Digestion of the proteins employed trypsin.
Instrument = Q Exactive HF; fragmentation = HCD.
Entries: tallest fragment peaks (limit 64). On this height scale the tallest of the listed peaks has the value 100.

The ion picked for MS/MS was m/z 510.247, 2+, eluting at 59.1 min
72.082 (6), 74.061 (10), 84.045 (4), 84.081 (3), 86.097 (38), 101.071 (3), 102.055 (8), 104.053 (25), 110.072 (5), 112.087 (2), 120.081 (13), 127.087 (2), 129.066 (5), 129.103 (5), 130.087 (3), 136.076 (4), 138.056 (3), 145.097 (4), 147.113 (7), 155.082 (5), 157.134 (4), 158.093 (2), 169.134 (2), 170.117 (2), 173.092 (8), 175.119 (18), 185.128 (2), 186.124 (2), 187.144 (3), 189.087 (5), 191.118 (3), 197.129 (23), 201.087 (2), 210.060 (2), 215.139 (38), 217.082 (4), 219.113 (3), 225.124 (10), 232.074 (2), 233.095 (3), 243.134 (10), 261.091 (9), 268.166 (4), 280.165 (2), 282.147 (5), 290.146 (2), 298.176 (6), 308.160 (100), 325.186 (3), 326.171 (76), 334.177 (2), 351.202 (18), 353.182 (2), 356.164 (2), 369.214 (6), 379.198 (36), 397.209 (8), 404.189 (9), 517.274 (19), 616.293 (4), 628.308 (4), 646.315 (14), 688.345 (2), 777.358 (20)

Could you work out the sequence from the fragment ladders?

Since the precursor at m/z 510.247 has charge 2+, its neutral mass is 1018.479 Da.

The y ladder begins at 19.018 (water plus a proton) and is read from the C-terminus:
y1 175.119: +156.101 = R
y2 290.146: +115.027 = D
y3 404.189: +114.043 = N
y4 517.274: +113.085 = L/I
y5 646.315: +129.041 = E
y6 777.358: +131.043 = M
The gap from the last y ion to the whole peptide (MH+) is 242.13, which corresponds to a gap (could be E + L/I, or K + N, in either order)

The steps fix {242.13}MELNDR, where a mass stands for residues that they leave open. Read L as L or I.

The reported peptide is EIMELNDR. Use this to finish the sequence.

EI accounts for the 242.13 gap (calc. 242.127).
Whole peptide: calculated 1018.475 Da, measured 1018.479.

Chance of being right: 0.99
Assigned peaks:
84.045 → Imm-E-H2O
86.097 → Imm-L/I
102.055 → a1
104.053 → Imm-M
112.087 → Imm-R-NH3
158.093 → y1-NH3
175.119 → y1
215.139 → a2
225.124 → b2-H2O
243.134 → b2
290.146 → y2
356.164 → b3-H2O
404.189 → y3
517.274 → y4
628.308 → y5-H2O
646.315 → y5
777.358 → y6